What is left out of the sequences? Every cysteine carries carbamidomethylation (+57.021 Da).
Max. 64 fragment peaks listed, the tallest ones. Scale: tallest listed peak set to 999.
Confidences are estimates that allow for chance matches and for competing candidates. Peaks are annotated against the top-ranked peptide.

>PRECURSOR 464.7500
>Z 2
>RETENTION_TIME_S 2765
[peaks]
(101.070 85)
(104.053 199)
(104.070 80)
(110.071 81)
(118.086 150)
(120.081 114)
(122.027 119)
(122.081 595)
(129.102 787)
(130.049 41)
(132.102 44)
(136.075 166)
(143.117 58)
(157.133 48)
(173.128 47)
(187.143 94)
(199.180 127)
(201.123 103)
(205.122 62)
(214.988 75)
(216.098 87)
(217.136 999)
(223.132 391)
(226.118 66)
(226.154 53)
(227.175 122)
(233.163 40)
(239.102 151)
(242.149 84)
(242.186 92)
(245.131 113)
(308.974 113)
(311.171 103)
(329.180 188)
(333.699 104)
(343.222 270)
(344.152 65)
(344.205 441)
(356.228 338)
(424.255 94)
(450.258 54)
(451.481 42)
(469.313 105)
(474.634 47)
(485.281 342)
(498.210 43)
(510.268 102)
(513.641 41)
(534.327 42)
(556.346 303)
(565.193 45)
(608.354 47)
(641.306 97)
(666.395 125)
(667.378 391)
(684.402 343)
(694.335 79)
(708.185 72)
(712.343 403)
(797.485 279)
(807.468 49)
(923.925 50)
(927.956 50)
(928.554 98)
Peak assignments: 118.086 y(1), 510.268 b(5), 641.306 b(6), 712.343 b(7), 694.335 b(7)-H2O, 187.143 a(2), 104.053 imm(M), 110.071 imm(H)
Interpretation: TLHSAMAVV
Reliability: probable
Error: +0.7 ppm
Intensity explained: 12%
Cleavages seen: 4 of 8
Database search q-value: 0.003
Observed mass: 927.485 Da

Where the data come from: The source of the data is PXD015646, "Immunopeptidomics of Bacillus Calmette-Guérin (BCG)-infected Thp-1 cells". The sample: organism: Homo sapiens infected with Mycobacterium bovis BCG; strain: THP-1; material: macrophage-like cells (PMA-differentiated); treatment: infection with BCG-GFP; extract: HLA class I-bound peptides (W6/32 immunoprecipitation); fraction: pooled odd HPLC fractions. The peptides were analyzed without enzymatic digestion. The peptides were measured on Orbitrap Fusion Lumos.